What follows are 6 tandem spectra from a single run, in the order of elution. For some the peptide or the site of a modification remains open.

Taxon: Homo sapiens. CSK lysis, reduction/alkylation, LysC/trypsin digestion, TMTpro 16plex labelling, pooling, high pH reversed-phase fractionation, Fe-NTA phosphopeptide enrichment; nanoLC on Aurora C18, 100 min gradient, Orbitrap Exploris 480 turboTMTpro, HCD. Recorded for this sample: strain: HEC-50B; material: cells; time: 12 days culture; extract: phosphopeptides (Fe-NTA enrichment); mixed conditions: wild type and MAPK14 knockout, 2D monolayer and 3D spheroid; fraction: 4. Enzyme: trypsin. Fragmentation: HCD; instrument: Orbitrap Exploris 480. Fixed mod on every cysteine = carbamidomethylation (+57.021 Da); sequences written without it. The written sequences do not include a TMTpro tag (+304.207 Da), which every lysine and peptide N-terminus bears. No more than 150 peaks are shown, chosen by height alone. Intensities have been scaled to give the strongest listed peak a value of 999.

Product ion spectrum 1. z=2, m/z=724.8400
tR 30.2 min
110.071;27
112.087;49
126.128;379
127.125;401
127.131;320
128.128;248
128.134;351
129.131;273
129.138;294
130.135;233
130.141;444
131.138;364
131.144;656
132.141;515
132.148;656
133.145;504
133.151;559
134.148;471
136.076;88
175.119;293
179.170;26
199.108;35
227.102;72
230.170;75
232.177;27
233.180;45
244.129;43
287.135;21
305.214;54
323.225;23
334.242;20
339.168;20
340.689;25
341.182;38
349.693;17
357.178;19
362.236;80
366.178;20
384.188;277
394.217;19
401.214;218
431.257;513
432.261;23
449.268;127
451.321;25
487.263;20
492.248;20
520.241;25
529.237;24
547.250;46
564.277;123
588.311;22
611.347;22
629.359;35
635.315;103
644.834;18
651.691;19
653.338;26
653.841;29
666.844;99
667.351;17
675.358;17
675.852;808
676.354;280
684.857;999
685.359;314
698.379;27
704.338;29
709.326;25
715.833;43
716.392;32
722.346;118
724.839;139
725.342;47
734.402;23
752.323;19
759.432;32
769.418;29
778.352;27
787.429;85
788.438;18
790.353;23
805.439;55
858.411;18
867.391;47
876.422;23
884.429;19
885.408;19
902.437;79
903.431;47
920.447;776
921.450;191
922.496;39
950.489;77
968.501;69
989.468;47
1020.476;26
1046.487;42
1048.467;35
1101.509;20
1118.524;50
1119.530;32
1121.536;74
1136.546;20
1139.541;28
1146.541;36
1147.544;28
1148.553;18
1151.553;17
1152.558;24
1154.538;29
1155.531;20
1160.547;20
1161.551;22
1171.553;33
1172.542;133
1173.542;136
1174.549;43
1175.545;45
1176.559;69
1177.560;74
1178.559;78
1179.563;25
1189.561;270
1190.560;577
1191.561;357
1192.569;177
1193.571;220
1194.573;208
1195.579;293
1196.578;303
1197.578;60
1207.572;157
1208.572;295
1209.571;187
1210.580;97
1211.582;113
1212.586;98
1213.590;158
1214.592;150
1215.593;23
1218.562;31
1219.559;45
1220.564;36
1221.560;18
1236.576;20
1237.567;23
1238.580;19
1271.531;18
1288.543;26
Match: GS(+79.97)PTSAYPER (prob. 99%)
Modified residues: phosphorylation on S2 | Theoretical neutral mass: 1447.6669 Da | Mass error: -1.0 ppm | Backbone bonds with an ion: 7 of 9 | Protein: Protein FAM83H (FAM83H, Q6ZRV2)
Peak identities:
m/z 112.09: R-NH3 immonium
m/z 126.13: reporter ion
m/z 127.13: reporter ion
m/z 127.13: reporter ion
m/z 128.13: reporter ion
m/z 128.13: reporter ion
m/z 129.13: reporter ion
m/z 129.14: reporter ion
m/z 130.14: reporter ion
m/z 130.14: reporter ion
m/z 131.14: reporter ion
m/z 131.14: reporter ion
m/z 132.14: reporter ion
m/z 132.15: reporter ion
m/z 133.15: reporter ion
m/z 133.15: reporter ion
m/z 134.15: reporter ion
m/z 136.08: Y immonium
m/z 175.12: y1+
m/z 199.11: internal PT
m/z 227.10: internal PE
m/z 287.14: y2-NH3+
m/z 305.21: whole tag
m/z 334.24: a1+
m/z 357.18: internal PTSA
m/z 362.24: b1+
m/z 384.19: y3-NH3+
m/z 401.21: y3+
m/z 431.26: b2-H3PO4+
m/z 432.26: b2-H3PO4+ isotope
m/z 520.24: internal PTSAY
m/z 529.24: b2+
m/z 547.25: y4-NH3+
m/z 564.28: y4+
m/z 629.36: b4-H3PO4+
m/z 635.32: y5+
m/z 675.85: precursor-H3PO4++
m/z 676.35: precursor-H3PO4++ isotope
m/z 704.34: y6-H2O+
m/z 709.33: b4-H2O+
m/z 715.83: precursor-H2O++
m/z 716.39: b5-H3PO4+
m/z 722.35: y6+
m/z 724.84: precursor++
m/z 725.34: precursor++ isotope
m/z 787.43: b6-H3PO4+
m/z 788.44: b6-H3PO4+ isotope
m/z 867.39: b6-H2O+
m/z 885.41: b6+
m/z 902.44: y8-H2O+
m/z 920.45: y8+
m/z 921.45: y8+ isotope
m/z 950.49: b7-H3PO4+
m/z 989.47: y9-H3PO4+
m/z 1020.48: a7+
m/z 1048.47: b7+

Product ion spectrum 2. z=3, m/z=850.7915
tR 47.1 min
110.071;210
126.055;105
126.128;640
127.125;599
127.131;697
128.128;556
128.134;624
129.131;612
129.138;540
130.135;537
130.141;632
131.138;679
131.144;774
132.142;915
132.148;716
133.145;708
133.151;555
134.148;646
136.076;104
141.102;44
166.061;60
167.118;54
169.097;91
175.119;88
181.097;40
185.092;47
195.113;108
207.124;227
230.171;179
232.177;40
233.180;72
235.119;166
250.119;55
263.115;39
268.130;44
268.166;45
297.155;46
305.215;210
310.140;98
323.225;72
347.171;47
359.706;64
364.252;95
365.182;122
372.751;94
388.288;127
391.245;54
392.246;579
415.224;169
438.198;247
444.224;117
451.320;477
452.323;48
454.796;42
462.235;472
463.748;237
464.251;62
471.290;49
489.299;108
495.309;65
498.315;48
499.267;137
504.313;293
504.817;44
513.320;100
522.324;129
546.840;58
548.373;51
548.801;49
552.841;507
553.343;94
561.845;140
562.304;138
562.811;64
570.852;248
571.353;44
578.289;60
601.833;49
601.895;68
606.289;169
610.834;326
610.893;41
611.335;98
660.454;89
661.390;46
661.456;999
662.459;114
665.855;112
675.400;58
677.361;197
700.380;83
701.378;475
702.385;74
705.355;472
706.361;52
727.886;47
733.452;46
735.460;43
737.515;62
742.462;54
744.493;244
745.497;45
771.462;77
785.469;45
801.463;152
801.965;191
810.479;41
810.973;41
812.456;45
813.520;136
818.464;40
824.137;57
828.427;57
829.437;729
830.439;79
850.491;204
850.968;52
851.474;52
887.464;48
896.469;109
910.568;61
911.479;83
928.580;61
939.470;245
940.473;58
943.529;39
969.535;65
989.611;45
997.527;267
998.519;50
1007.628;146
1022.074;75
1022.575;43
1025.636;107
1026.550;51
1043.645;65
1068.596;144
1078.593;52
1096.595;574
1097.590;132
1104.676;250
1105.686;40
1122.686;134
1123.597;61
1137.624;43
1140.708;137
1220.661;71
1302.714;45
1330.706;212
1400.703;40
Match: SPPDQPAVPHPPPST(+79.97)PIK (prob. 98%)
Modified residues: phosphorylation on T15 | Theoretical neutral mass: 2549.3540 Da | Mass error: -0.5 ppm | Backbone bonds with an ion: 11 of 17 | Protein: Alpha-adducin (ADD1, P35611)
Peak identities:
m/z 110.07: H immonium
m/z 126.13: reporter ion
m/z 127.13: reporter ion
m/z 127.13: reporter ion
m/z 128.13: reporter ion
m/z 128.13: reporter ion
m/z 129.13: reporter ion
m/z 129.14: reporter ion
m/z 130.14: reporter ion
m/z 130.14: reporter ion
m/z 131.14: reporter ion
m/z 131.14: reporter ion
m/z 132.14: reporter ion
m/z 132.15: reporter ion
m/z 133.15: reporter ion
m/z 133.15: reporter ion
m/z 134.15: reporter ion
m/z 141.10: internal PA-CO
m/z 167.12: internal PP-CO
m/z 169.10: internal PA
m/z 185.09: internal PS
m/z 195.11: internal PP
m/z 207.12: internal PH-CO
m/z 235.12: internal PH
m/z 268.17: internal PAV
m/z 297.16: internal QPA
m/z 305.22: whole tag
m/z 310.14: internal PPD
m/z 364.25: a1+
m/z 372.75: y4-H3PO4++
m/z 392.25: b1+
m/z 438.20: internal PPDQ
m/z 451.32: y1+
m/z 452.32: y1+ isotope
m/z 471.29: b2-H2O+
m/z 489.30: b2+
m/z 513.32: y7-H3PO4++
m/z 561.85: y8-H3PO4++
m/z 562.30: y7++
m/z 562.81: y7++ isotope
m/z 601.83: y8-H2O++
m/z 606.29: internal PPDQPA
m/z 610.83: y8++
m/z 611.34: y8++ isotope
m/z 661.46: y3+
m/z 662.46: y3+ isotope
m/z 665.86: b10++
m/z 701.38: b4+
m/z 702.39: b4+ isotope
m/z 727.89: y10++
m/z 744.49: y4-H3PO4+
m/z 745.50: y4-H3PO4+ isotope
m/z 829.44: b5+
m/z 830.44: b5+ isotope
m/z 896.47: b15-H3PO4++
m/z 928.58: y6-H3PO4+
m/z 969.54: a7+
m/z 997.53: b7+
m/z 1025.64: y7-H3PO4+
m/z 1026.55: y6+
m/z 1068.60: a8+
m/z 1078.59: b8-H2O+
m/z 1096.60: b8+
m/z 1097.59: b8+ isotope
m/z 1122.69: y8-H3PO4+
m/z 1123.60: y7+
m/z 1220.66: y8+
m/z 1302.71: a10+
m/z 1330.71: b10+

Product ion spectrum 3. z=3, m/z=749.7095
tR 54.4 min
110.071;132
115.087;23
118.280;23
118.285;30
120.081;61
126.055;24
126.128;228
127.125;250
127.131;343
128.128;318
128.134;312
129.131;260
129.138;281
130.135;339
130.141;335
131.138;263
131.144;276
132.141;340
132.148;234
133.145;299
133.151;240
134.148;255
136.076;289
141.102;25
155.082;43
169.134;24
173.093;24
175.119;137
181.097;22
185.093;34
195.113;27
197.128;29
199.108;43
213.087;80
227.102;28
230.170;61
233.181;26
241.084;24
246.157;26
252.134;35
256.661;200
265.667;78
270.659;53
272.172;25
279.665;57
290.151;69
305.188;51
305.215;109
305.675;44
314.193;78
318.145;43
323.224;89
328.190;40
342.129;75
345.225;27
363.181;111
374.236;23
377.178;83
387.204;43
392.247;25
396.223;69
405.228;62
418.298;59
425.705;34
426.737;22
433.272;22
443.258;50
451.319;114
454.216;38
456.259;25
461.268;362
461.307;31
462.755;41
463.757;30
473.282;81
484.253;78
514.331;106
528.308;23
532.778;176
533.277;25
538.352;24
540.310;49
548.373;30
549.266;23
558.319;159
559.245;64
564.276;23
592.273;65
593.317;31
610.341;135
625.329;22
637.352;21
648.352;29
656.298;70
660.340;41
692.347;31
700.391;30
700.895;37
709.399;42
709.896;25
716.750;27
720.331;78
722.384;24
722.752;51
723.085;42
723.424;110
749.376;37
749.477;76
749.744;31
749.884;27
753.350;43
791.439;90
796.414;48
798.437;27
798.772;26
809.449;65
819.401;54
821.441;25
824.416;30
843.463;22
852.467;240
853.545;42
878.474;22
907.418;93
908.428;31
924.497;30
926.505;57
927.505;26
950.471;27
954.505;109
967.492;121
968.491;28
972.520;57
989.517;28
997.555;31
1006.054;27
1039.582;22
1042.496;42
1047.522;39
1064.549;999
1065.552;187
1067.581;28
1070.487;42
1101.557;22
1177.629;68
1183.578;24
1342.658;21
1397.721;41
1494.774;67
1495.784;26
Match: SS(+79.97)PPPGYIPDELHQVAR (prob. 95%)
Modified residues: phosphorylation on S2 | Theoretical neutral mass: 2246.1057 Da | Mass error: +0.4 ppm | Backbone bonds with an ion: 16 of 16 | Protein: Mitogen-activated protein kinase kinase kinase 2 (MAP3K2, Q9Y2U5)
Peak identities:
m/z 110.07: H immonium
m/z 126.13: reporter ion
m/z 127.13: reporter ion
m/z 127.13: reporter ion
m/z 128.13: reporter ion
m/z 128.13: reporter ion
m/z 129.13: reporter ion
m/z 129.14: reporter ion
m/z 130.14: reporter ion
m/z 130.14: reporter ion
m/z 131.14: reporter ion
m/z 131.14: reporter ion
m/z 132.14: reporter ion
m/z 132.15: reporter ion
m/z 133.15: reporter ion
m/z 133.15: reporter ion
m/z 134.15: reporter ion
m/z 136.08: Y immonium
m/z 155.08: internal PG
m/z 175.12: y1+
m/z 185.09: internal PD-CO
m/z 195.11: internal PP
m/z 213.09: internal PD
m/z 246.16: y2+
m/z 252.13: internal PPG
m/z 305.22: whole tag
m/z 305.68: y5++
m/z 318.15: internal PGY
m/z 342.13: internal PDE
m/z 345.23: y3+
m/z 392.25: b1+
m/z 426.74: y7++
m/z 456.26: y4-NH3+
m/z 461.27: b2-H3PO4+
m/z 473.28: y4+
m/z 484.25: y8++
m/z 532.78: y9++
m/z 533.28: y9++ isotope
m/z 558.32: b3-H3PO4+
m/z 559.25: b2+
m/z 592.27: internal PDELH
m/z 593.32: y5-NH3+
m/z 610.34: y5+
m/z 656.30: b3+
m/z 720.33: internal PDELHQ
m/z 723.42: y6+
m/z 753.35: b4+
m/z 796.41: y14++
m/z 809.45: b6-H3PO4+
m/z 852.47: y7+
m/z 907.42: b6+
m/z 908.43: b6+ isotope
m/z 950.47: y8-NH3+
m/z 967.49: y8+
m/z 968.49: y8+ isotope
m/z 972.52: b7-H3PO4+
m/z 1042.50: a7+
m/z 1047.52: y9-NH3+
m/z 1064.55: y9+
m/z 1065.55: y9+ isotope
m/z 1070.49: b7+
m/z 1177.63: y10+
m/z 1183.58: b8+
m/z 1397.72: y12+
m/z 1494.77: y13+
m/z 1495.78: y13+ isotope

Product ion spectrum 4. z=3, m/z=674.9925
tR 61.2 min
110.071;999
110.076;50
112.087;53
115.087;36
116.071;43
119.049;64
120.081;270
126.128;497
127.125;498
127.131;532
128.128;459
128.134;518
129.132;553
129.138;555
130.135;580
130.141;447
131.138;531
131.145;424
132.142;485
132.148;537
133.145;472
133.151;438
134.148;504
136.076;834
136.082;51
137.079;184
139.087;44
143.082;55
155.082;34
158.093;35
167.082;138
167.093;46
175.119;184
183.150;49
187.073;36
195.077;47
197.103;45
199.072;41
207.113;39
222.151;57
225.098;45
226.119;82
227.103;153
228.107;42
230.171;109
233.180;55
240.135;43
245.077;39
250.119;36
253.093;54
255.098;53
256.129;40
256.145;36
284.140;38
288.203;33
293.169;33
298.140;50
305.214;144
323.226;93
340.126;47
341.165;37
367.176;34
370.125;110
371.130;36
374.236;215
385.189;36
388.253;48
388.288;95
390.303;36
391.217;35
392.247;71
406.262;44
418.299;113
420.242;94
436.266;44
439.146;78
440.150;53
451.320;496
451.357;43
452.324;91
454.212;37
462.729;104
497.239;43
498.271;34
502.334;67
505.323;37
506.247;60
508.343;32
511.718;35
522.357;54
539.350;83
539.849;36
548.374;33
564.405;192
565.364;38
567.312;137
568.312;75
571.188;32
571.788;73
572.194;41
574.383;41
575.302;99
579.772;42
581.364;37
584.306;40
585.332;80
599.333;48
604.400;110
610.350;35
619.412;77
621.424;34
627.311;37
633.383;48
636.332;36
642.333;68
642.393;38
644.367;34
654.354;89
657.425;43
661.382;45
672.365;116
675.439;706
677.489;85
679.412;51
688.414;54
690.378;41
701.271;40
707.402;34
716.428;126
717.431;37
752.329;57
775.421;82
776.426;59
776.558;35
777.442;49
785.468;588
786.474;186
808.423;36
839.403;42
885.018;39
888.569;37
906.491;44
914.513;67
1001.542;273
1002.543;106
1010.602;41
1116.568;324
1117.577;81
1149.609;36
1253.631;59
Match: S(+79.97)PNSHDSEPWTLLR (prob. 90%) or SPNS(+79.97)HDSEPWTLLR (prob. 5%)
Modified residues: phosphorylation on S1 | Theoretical neutral mass: 2021.9533 Da | Mass error: +1.2 ppm | Backbone bonds with an ion: 9 of 13 | Protein: Calmodulin-regulated spectrin-associated protein 1 (CAMSAP1, Q5T5Y3)
Peak identities for the first candidate:
m/z 110.07: H immonium
m/z 112.09: R-NH3 immonium
m/z 126.13: reporter ion
m/z 127.13: reporter ion
m/z 127.13: reporter ion
m/z 128.13: reporter ion
m/z 128.13: reporter ion
m/z 129.13: reporter ion
m/z 129.14: reporter ion
m/z 130.14: reporter ion
m/z 130.14: reporter ion
m/z 131.14: reporter ion
m/z 131.15: reporter ion
m/z 132.14: reporter ion
m/z 132.15: reporter ion
m/z 133.15: reporter ion
m/z 133.15: reporter ion
m/z 134.15: reporter ion
m/z 158.09: y1-NH3+
m/z 175.12: y1+
m/z 288.20: y2+
m/z 305.21: whole tag
m/z 340.13: internal SHD
m/z 367.18: internal PWT-H2O
m/z 385.19: internal PWT
m/z 462.73: b6-H3PO4++
m/z 498.27: internal PWTL
m/z 502.33: y4+
m/z 506.25: b7-H3PO4++
m/z 511.72: b6++
m/z 585.33: b3-H3PO4+
m/z 627.31: y10++
m/z 642.33: precursor-H3PO4+++
m/z 672.37: b4-H3PO4+
m/z 688.41: y5+
m/z 752.33: b4-H2O+
m/z 785.47: y6+
m/z 786.47: y6+ isotope
m/z 914.51: y7+
m/z 1001.54: y8+
m/z 1002.54: y8+ isotope
m/z 1116.57: y9+
m/z 1117.58: y9+ isotope
m/z 1253.63: y10+

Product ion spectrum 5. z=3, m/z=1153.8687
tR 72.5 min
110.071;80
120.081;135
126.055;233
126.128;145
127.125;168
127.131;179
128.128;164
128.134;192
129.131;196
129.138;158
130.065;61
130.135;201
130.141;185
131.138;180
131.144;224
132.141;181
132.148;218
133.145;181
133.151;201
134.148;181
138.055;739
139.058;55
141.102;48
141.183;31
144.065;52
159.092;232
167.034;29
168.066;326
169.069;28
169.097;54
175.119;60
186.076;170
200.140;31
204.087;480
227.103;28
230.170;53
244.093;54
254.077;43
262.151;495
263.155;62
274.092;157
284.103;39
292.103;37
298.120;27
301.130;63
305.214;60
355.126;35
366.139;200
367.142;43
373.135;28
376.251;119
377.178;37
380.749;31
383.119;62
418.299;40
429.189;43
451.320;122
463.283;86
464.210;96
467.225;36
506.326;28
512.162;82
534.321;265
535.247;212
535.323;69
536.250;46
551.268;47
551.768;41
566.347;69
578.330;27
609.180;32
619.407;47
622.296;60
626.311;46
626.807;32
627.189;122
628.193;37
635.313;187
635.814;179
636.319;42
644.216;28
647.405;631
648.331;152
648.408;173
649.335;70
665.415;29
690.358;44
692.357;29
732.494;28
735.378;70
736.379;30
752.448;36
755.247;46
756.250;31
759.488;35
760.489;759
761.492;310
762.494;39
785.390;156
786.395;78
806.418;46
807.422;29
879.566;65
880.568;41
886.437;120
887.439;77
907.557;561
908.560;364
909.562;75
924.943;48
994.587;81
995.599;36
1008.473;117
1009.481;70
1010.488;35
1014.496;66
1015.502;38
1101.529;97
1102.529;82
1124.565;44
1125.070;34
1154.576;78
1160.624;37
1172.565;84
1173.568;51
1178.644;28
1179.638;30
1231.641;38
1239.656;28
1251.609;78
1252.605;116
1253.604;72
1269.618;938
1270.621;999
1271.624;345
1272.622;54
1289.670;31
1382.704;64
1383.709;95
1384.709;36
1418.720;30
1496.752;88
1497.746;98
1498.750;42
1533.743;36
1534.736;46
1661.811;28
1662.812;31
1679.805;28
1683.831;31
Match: ASALLFSS(+79.97)DEEDQWNIPASQTHLASDSR (prob. 95%)
Modified residues: phosphorylation on S8 | Theoretical neutral mass: 3458.5952 Da | Mass error: -3.2 ppm | Backbone bonds with an ion: 21 of 27
Peak identities:
m/z 110.07: H immonium
m/z 120.08: F immonium
m/z 126.13: reporter ion
m/z 127.13: reporter ion
m/z 127.13: reporter ion
m/z 128.13: reporter ion
m/z 128.13: reporter ion
m/z 129.13: reporter ion
m/z 129.14: reporter ion
m/z 130.14: reporter ion
m/z 130.14: reporter ion
m/z 131.14: reporter ion
m/z 131.14: reporter ion
m/z 132.14: reporter ion
m/z 132.15: reporter ion
m/z 133.15: reporter ion
m/z 133.15: reporter ion
m/z 134.15: reporter ion
m/z 141.10: internal PA-CO
m/z 159.09: W immonium
m/z 169.10: internal PA
m/z 175.12: y1+
m/z 244.09: internal DQ
m/z 262.15: y2+
m/z 263.16: y2+ isotope
m/z 301.13: internal WN
m/z 305.21: whole tag
m/z 355.13: internal EDQ-H2O
m/z 373.14: internal EDQ
m/z 376.25: b1+
m/z 377.18: y3+
m/z 429.19: internal QWN
m/z 463.28: b2+
m/z 464.21: y4+
m/z 506.33: a3+
m/z 534.32: b3+
m/z 535.25: y5+
m/z 535.32: b3+ isotope
m/z 536.25: y5+ isotope
m/z 551.27: y10++
m/z 551.77: y10++ isotope
m/z 619.41: a4+
m/z 622.30: internal PASQTH
m/z 626.31: y12-H2O++
m/z 626.81: y12-H2O++ isotope
m/z 635.31: y12++
m/z 635.81: y12++ isotope
m/z 636.32: y12++ 2nd isotope
m/z 647.41: b4+
m/z 648.33: y6+
m/z 648.41: b4+ isotope
m/z 649.34: y6+ isotope
m/z 732.49: a5+
m/z 760.49: b5+
m/z 761.49: b5+ isotope
m/z 762.49: b5+ 2nd isotope
m/z 785.39: y7+
m/z 786.40: y7+ isotope
m/z 879.57: a6+
m/z 880.57: a6+ isotope
m/z 886.44: y8+
m/z 887.44: y8+ isotope
m/z 907.56: b6+
m/z 908.56: b6+ isotope
m/z 909.56: b6+ 2nd isotope
m/z 994.59: b7+
m/z 995.60: b7+ isotope
m/z 1014.50: y9+
m/z 1015.50: y9+ isotope
m/z 1101.53: y10+
m/z 1102.53: y10+ isotope
m/z 1172.57: y11+
m/z 1173.57: y11+ isotope
m/z 1178.64: b9-H3PO4+
m/z 1179.64: b9-H3PO4+ isotope
m/z 1251.61: y12-H2O+
m/z 1252.61: y12-H2O+ isotope
m/z 1253.60: y12-H2O+ 2nd isotope
m/z 1269.62: y12+
m/z 1270.62: y12+ isotope
m/z 1271.62: y12+ 2nd isotope
m/z 1272.62: y12+ 3rd isotope
m/z 1382.70: y13+
m/z 1383.71: y13+ isotope
m/z 1384.71: y13+ 2nd isotope
m/z 1496.75: y14+
m/z 1497.75: y14+ isotope
m/z 1498.75: y14+ 2nd isotope
m/z 1679.81: b13-H3PO4+

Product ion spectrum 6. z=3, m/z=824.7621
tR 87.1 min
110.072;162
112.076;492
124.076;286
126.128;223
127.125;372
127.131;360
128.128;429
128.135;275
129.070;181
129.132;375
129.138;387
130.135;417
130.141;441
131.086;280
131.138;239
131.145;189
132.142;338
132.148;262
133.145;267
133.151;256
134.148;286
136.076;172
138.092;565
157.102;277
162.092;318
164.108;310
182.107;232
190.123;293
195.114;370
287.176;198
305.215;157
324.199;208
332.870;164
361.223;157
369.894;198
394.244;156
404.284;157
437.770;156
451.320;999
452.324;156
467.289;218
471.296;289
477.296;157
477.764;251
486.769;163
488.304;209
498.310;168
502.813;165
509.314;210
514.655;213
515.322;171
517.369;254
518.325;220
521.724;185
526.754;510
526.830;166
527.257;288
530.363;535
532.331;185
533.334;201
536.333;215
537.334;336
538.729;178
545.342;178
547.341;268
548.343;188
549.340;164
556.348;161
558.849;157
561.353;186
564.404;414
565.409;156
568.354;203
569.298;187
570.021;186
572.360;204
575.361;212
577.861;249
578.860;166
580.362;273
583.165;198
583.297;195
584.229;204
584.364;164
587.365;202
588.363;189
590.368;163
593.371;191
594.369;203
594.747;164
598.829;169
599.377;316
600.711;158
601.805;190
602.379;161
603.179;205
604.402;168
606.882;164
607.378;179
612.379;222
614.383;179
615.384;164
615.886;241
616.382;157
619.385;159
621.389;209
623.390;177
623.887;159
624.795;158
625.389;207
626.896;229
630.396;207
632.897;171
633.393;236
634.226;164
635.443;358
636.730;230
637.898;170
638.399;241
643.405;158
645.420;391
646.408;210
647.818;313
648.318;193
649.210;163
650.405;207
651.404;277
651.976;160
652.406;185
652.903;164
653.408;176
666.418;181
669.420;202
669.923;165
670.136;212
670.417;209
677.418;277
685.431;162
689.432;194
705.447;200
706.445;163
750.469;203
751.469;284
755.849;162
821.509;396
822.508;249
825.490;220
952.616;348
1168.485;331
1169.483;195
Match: VLSTS(+79.97)T(+79.97)DLEAAVADALK (prob. 75%) or VLST(+79.97)S(+79.97)TDLEAAVADALK (prob. 10%)
Protein: CLIP-associating protein 1 (CLASP1, Q7Z460)
Peak identities for the first candidate:
m/z 126.13: reporter ion
m/z 127.13: reporter ion
m/z 127.13: reporter ion
m/z 128.13: reporter ion
m/z 128.14: reporter ion
m/z 129.13: reporter ion
m/z 129.14: reporter ion
m/z 130.14: reporter ion
m/z 130.14: reporter ion
m/z 131.14: reporter ion
m/z 131.15: reporter ion
m/z 132.14: reporter ion
m/z 132.15: reporter ion
m/z 133.15: reporter ion
m/z 133.15: reporter ion
m/z 134.15: reporter ion
m/z 305.22: whole tag
m/z 404.28: b1+
m/z 451.32: y1+
m/z 452.32: y1+ isotope
m/z 517.37: b2+
m/z 564.40: y2+
m/z 565.41: y2+ isotope
m/z 604.40: b3+
m/z 635.44: y3+
m/z 705.45: b4+
m/z 706.45: b4+ isotope
m/z 750.47: y4+
m/z 821.51: y5+
m/z 822.51: y5+ isotope
m/z 1168.49: b7+
m/z 1169.48: b7+ isotope